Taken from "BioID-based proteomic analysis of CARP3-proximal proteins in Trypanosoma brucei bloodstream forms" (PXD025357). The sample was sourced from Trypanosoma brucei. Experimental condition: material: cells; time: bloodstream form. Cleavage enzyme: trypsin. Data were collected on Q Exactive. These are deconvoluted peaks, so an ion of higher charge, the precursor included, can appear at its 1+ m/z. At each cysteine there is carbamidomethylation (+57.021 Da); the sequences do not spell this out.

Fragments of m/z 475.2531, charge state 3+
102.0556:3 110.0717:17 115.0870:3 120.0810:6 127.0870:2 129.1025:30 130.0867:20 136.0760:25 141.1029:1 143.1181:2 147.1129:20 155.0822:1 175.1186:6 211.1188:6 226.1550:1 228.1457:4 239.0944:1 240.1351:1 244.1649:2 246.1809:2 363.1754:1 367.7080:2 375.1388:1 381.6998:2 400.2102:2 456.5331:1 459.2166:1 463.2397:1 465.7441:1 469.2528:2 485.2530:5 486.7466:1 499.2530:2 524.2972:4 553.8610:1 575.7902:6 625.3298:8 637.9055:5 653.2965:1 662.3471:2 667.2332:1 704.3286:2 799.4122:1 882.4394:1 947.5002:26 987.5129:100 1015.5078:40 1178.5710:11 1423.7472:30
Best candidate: ARPAAGTHN(-nh3)GVYVK (likely)
Observed mass: 1422.737 Da
Ion assignments: imm(H) (110.0717), y1-H2O (129.1025), y1-NH3 (130.0867), imm(Y) (136.0760), y1 (147.1129), b2-NH3 (211.1188), b2 (228.1457), internal PAA (240.1351), y2 (246.1809), b8(2+) (381.6998), y7(2+) (400.2102), p-H2O(3+) (469.2528), b11-H2O(2+) (499.2530), b6 (524.2972), y6 (662.3471), y7 (799.4122), y8-H2O (882.4394), a11 (987.5129), b11 (1015.5078), b12 (1178.5710), p (1423.7472)